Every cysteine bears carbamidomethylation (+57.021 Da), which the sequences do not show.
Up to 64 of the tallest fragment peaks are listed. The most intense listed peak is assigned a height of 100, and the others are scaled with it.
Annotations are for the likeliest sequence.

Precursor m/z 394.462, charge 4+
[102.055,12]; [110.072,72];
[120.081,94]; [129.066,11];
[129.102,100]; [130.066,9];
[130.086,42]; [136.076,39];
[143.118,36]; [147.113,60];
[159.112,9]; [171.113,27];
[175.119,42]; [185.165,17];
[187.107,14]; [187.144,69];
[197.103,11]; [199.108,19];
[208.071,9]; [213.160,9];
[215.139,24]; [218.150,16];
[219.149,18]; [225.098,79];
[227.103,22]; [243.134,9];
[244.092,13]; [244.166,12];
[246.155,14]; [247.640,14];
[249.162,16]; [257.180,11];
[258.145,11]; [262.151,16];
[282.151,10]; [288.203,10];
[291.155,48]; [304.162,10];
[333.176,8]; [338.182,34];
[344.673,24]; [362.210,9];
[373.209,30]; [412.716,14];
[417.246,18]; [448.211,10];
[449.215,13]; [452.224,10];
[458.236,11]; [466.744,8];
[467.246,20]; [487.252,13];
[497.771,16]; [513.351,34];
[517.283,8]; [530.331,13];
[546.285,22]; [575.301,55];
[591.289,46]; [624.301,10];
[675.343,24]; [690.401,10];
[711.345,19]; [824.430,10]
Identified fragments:
* 147.11 = y1
* 373.21 = y3
* 187.11 = y3^2
* 487.25 = y4
* 711.35 = y6
* 824.43 = y7
* 412.72 = y7^2
* 497.77 = y9^2
* 225.10 = b2
* 338.18 = b3
* 291.16 = b5^2
* 129.10 = y1-18
* 130.09 = y1-17
* 258.15 = y2-18
* 130.07 = y2-17^2
* 282.15 = b5-18^2
* 197.10 = a2
* 452.22 = int. LSHN
* 102.06 = imm. E
* 110.07 = imm. H
Rank 1: SHIKN(deam)GLLSHNPEK
Confidence in the match: 98%
Modified residues: deamidation on N5
Calculated monoisotopic mass: 1573.8213 Da
Intensity explained: 40%
Bond coverage: 8 of 13
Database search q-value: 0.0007
Stretches of unproven order: S1-H2, K4-N5, G6-L7, S9-H10, P12-E13

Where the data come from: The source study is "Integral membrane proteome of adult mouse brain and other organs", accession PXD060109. The biological material was derived from Mus musculus. Sample details: genotype: wild type; material: heart; extract: integral membrane fraction (carbonate-extracted); time: adult. Digested with trypsin.